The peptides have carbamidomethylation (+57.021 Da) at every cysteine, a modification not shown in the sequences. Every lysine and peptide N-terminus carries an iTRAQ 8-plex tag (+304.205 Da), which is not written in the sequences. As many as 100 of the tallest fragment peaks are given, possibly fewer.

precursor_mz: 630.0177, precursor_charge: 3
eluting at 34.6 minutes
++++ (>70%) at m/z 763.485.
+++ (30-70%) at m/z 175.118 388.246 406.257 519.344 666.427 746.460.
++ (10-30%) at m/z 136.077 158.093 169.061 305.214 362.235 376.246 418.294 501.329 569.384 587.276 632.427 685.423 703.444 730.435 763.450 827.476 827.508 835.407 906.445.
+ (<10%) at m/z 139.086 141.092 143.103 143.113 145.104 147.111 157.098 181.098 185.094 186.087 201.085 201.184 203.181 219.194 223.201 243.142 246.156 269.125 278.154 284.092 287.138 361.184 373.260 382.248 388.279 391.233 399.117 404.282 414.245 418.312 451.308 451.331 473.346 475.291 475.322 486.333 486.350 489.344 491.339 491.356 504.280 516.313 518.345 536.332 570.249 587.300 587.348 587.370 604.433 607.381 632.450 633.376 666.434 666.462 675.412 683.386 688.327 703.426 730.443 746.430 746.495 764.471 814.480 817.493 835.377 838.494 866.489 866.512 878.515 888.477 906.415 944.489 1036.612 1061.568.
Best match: TLINAEDPPM(ox)IVVR
Match confidence: very strong, 99%
Other candidates: none
PTMs: oxidation on M10 | Formula: C76[13C]7H142N21[15N]O25S | Theoretical neutral mass: 1887.0442 Da | Matched intensity: 34% | Cleavages seen: 11 of 13 | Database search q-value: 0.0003 | Protein: IQ motif containing GTPase activating protein 1 (IQGAP1, A0ABI7Y4J9) | Residues the ladder does not order: E6-D7
Matched peaks: {"y1-NH3": 158.09, "y1": 175.12, "whole tag": 305.21, "y3": 373.26, "b1": 406.26, "y7++": 414.25, "y4": 486.33, "a2": 491.36, "b2-H2O": 501.33, "b2": 519.34, "a3": 604.43, "b3": 632.43, "y5": 633.38, "y6-CH4SO": 666.43, "y6": 730.44, "b4": 746.46, "b5": 817.49, "y7": 827.48, "b7": 1061.57}

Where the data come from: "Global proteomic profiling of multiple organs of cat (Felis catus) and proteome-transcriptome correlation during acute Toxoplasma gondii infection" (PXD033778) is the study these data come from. In terms of species, the sample is from Felis catus. Experimental condition: time: 7 days post-infection. The enzyme used for digestion was trypsin. Instrument used: TripleTOF 5600.